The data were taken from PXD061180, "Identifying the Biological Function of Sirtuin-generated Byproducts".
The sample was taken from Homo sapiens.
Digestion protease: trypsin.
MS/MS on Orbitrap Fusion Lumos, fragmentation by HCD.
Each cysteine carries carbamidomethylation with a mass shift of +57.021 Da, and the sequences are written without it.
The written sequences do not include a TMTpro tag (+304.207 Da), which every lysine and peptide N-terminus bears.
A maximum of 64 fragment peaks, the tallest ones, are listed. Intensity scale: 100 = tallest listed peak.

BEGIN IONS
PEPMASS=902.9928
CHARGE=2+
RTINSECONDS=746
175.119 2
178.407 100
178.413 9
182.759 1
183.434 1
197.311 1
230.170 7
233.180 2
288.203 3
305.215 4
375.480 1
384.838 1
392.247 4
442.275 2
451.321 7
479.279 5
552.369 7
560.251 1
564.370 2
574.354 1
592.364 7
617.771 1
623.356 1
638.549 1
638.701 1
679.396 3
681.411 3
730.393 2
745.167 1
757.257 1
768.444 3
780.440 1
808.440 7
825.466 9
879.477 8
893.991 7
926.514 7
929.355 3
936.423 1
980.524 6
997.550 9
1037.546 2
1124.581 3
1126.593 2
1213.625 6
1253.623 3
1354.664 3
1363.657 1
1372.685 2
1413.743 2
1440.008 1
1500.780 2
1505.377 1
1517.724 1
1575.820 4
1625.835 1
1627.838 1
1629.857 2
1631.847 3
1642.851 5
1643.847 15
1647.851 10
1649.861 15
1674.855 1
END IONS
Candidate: SSISEATGSETK [99%]
Modified residues: only the fixed ones
Calculated monoisotopic mass: 1803.9711 Da
Precursor error: -0.0 ppm
Bond coverage: 11 of 11
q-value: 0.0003
Fragment assignments: cleaved tag (305.215), b1 (392.247), y1 (451.321), b2 (479.279), y2 (552.369), a3 (564.370), b3-H2O (574.354), b3 (592.364), b4 (679.396), y3 (681.411), y4 (768.444), a5 (780.440), b5 (808.440), y5 (825.466), b6 (879.477), prec-H2O++ (893.991), y6 (926.514), b7 (980.524), y7 (997.550), b8 (1037.546), b9 (1124.581), y8 (1126.593), y9 (1213.625), b10 (1253.623), b11 (1354.664), y11 (1413.743)